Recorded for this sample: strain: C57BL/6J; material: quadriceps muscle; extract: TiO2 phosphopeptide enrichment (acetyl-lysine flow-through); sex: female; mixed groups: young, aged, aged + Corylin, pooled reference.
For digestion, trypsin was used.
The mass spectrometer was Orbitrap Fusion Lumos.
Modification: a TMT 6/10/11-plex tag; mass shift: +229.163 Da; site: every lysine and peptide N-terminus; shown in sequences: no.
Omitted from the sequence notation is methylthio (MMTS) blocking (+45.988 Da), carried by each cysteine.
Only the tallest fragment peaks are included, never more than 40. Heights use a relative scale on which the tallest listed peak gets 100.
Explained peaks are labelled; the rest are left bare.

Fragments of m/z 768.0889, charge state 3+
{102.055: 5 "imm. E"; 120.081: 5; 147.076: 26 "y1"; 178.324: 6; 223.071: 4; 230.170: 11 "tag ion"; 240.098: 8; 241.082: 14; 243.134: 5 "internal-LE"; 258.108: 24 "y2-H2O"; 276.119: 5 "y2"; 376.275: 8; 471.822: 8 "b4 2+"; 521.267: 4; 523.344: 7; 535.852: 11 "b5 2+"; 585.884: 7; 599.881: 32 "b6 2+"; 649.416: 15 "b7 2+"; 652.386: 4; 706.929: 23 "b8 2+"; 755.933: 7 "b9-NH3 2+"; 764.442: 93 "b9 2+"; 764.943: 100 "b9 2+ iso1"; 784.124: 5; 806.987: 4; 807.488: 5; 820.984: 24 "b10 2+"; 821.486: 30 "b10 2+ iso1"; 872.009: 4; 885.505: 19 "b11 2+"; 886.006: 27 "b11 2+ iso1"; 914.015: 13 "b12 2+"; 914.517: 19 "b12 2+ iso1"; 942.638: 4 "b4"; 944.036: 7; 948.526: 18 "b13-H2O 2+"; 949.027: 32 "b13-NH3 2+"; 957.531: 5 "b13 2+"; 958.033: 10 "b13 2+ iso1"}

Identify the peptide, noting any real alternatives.
IKLEQQVDDLEGSLEQ (very strong, 99%)

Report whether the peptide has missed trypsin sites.
1 skipped, after K2.